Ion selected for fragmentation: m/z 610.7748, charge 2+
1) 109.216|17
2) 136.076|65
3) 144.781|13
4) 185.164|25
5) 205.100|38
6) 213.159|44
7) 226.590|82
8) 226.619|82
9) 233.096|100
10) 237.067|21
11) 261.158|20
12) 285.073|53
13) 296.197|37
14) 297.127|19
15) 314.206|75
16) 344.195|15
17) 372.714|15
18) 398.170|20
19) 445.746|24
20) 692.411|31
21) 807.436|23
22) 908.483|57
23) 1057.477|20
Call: YC(mmts)TDTGVLFR
Probability: 90%
PTMs: methylthio (MMTS) blocking on C2
Backbone bonds with an ion: 4 of 9
Residues whose order the peaks leave open: T5-R10
Peaks accounted for:
692.41	y6
807.44	y7
908.48	y8
1057.48	y9
445.75	y8-H2O++
285.07	a2
136.08	Y immonium

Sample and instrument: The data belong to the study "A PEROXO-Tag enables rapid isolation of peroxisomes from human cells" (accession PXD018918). The analysed material came from Homo sapiens. Recorded for this sample: strain: HEK293T; material: whole-cell lysate; extract: none (whole-cell digest); pool: Control-PEROXO and HA-PEROXO cells combined, high pH fractionated. Proteolytic enzyme: trypsin. The mass spectrometer was Q Exactive HF-X.